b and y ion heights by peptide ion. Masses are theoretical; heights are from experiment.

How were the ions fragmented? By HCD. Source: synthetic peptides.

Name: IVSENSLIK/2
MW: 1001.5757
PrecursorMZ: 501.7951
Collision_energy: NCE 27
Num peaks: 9
147.113 57 y1
213.160 303 b2
260.197 23 y2
300.192 14 b3
445.253 25 y8 2+
574.356 23 y5
703.398 45 y6
790.430 999 y7
889.499 181 y8

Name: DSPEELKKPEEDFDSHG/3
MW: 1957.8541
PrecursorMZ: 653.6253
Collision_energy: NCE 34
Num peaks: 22
203.066 367 b2
213.098 834 y2
300.130 775 y3
415.157 195 y4
429.162 47 b4
516.699 405 y9 2+
558.204 66 b5
562.226 276 y5
580.746 289 y10 2+
644.794 162 y11 2+
677.253 233 y6
701.336 245 y12 2+
765.857 313 y13 2+
772.859 125 b13 2+
806.295 204 y7
830.373 442 b14 2+
830.378 442 y14 2+
878.905 252 y15 2+
935.338 125 y8
1032.391 999 y9
1160.485 205 y10
1288.580 59 y11

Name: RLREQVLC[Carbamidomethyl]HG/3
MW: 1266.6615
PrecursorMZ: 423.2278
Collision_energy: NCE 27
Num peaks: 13
213.098 161 y2
213.650 23 b3 2+
243.610 9 y4 2+
278.172 27 b4 2+
342.201 22 b5 2+
373.129 50 y3
391.735 64 b6 2+
448.277 220 b7 2+
486.213 70 y4
528.293 999 b8 2+
555.336 21 b4
556.287 27 y9 2+
585.281 27 y5